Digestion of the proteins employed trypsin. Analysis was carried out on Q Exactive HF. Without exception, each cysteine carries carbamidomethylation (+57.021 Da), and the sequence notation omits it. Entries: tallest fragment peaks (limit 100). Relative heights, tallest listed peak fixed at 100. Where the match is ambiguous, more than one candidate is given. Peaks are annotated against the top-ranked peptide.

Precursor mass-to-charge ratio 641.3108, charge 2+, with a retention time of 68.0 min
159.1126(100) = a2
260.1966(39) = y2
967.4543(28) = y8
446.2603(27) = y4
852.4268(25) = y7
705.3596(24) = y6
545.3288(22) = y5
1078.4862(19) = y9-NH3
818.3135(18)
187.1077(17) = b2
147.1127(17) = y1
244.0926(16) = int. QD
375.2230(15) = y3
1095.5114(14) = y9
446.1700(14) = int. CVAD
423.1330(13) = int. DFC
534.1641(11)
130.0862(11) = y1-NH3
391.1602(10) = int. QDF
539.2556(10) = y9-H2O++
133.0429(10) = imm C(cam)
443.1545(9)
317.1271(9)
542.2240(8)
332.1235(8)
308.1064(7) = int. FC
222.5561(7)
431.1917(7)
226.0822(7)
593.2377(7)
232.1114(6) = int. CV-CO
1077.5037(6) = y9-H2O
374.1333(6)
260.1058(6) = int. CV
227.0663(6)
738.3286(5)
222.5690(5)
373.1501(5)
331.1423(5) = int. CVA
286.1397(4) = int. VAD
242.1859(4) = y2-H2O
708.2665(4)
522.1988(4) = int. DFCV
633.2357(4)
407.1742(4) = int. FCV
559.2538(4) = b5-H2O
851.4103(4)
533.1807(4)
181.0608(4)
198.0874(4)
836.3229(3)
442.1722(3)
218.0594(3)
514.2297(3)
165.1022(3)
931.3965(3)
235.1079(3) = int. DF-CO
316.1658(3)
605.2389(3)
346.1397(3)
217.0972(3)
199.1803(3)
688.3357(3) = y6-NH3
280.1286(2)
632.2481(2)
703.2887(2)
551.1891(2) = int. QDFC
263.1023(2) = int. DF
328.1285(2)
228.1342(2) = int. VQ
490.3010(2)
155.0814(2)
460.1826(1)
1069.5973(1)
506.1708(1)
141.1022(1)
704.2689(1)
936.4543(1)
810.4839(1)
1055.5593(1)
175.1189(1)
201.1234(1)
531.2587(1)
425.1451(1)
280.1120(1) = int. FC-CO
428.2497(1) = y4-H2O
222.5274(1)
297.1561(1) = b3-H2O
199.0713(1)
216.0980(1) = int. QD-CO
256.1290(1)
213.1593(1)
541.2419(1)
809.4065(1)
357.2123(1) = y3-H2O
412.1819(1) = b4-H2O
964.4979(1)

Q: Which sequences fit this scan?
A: SVQDFCVADLK
Match confidence: 0.99
Not ruled out: none

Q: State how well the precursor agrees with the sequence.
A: Calculated m/z 641.3108 implies an error of 0.0 ppm.

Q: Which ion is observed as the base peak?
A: m/z 159.1126 is labelled a2, which refers to the first 2 residues (SV), charge 1+, minus CO.

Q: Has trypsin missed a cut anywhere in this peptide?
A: No.

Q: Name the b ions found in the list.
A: b2.